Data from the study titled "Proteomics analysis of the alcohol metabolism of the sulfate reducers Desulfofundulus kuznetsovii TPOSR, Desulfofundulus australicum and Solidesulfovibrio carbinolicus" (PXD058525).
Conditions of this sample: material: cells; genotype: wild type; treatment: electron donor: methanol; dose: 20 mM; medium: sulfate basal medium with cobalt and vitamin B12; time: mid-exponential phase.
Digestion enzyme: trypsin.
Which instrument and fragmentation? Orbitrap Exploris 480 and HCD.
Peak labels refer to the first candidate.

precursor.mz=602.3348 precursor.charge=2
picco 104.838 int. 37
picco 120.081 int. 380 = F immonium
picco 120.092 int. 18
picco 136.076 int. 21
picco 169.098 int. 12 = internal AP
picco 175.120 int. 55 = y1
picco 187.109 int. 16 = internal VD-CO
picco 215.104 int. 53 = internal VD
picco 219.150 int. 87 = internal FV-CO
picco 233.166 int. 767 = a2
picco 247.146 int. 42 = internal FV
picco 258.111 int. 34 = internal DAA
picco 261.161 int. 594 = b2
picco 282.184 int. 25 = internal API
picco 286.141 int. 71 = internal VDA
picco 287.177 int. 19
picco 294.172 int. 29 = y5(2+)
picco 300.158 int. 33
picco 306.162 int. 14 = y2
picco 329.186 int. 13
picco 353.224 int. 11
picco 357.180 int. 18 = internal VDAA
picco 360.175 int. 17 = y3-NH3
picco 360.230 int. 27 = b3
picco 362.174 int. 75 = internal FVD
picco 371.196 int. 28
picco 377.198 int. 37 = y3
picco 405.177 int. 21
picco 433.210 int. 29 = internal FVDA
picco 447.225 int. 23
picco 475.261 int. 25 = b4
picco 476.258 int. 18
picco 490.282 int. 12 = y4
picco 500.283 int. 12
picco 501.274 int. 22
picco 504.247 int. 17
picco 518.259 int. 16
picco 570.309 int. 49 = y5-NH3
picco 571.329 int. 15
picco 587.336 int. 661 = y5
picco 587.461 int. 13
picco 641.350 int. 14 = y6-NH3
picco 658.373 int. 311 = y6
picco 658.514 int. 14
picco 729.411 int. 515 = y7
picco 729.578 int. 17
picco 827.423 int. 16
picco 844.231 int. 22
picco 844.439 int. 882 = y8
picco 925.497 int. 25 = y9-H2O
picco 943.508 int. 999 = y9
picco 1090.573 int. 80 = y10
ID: LFVDAAPIAMR, 0.99
Molecular formula: C55H90N14O14S
Monoisotopic mass: 1202.6482 Da
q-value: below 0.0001